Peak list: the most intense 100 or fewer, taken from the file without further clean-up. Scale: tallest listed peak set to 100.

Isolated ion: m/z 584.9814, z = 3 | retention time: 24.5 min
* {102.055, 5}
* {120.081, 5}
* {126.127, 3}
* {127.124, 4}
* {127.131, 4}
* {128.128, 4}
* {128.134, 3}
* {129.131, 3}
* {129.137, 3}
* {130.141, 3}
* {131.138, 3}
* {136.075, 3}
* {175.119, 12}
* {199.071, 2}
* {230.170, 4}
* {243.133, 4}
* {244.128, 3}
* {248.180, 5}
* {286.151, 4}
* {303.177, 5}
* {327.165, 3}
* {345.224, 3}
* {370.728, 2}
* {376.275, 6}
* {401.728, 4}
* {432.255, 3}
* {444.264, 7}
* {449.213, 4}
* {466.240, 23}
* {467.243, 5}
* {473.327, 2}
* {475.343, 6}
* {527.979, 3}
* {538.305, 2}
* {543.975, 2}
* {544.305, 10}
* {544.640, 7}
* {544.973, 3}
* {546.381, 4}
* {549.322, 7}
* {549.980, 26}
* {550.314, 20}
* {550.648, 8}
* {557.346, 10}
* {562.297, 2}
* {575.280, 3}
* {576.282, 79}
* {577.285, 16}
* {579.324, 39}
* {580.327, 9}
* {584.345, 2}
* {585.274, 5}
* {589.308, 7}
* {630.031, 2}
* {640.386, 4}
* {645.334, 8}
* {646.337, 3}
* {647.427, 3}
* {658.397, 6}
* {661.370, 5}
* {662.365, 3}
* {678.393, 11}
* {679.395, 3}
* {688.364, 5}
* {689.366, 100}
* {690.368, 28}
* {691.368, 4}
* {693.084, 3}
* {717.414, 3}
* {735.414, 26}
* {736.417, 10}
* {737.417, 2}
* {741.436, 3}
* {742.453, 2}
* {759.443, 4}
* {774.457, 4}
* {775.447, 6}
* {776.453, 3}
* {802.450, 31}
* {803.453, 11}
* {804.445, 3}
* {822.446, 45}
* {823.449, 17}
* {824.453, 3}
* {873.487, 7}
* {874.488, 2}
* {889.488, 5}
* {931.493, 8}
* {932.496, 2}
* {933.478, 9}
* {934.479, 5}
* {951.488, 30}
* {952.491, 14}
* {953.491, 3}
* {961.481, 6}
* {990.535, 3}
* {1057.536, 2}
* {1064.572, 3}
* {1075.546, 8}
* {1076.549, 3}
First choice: (tmt)-SSGDLLESGVLYQR (high, 99%)
Mods: a TMT 6/10/11-plex tag on the N-terminus | Calculated mass: 1751.9257 Da | Precursor mass error: -1.9 ppm | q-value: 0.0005 | Protein: Putative TATA binding protein interacting protein (CTHT_0027780, G0S784) | Residues: 412-425 | Residues whose order the peaks leave open: S1-D4
Assignments:
mz,ion
102.055,imm(E)
126.127,reporter
127.124,reporter
127.131,reporter
128.128,reporter
128.134,reporter
129.131,reporter
129.137,reporter
130.141,reporter
131.138,reporter
136.075,imm(Y)
175.119,y1
230.170,cleaved tag
243.133,internal LE
244.128,internal SGV
286.151,y2-NH3
303.177,y2
449.213,y3-NH3
466.240,y3
467.243,y3 iso1
562.297,y4-NH3
576.282,b4
577.285,b4 iso1
579.324,y4
580.327,y4 iso1
661.370,y5-NH3
678.393,y5
679.395,y5 iso1
689.366,b5
690.368,b5 iso1
691.368,b5 iso2
735.414,y6
736.417,y6 iso1
737.417,y6 iso2
774.457,a6
802.450,b6
803.453,b6 iso1
822.446,y7
823.449,y7 iso1
824.453,y7 iso2
931.493,b7
932.496,b7 iso1
933.478,y8-H2O
934.479,y8-H2O iso1
951.488,y8
952.491,y8 iso1
953.491,y8 iso2
1057.536,b9-H2O
1064.572,y9
1075.546,b9
1076.549,b9 iso1

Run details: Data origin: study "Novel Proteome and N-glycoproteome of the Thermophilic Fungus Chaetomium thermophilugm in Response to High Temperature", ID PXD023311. The biological material was derived from Thermochaetoides thermophila. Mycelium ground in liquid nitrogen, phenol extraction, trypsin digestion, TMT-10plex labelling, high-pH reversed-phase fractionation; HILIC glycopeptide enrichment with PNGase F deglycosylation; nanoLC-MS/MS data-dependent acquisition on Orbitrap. Sample conditions: strain: CGMCC 3.17990; material: mycelium; medium: CCM medium; time: 3 days growth; temperature: 30, 50 and 55 °C mixed in one TMT set; fraction: 18. Digestion protease: trypsin. Instrument = Q Exactive Plus; fragmentation = HCD.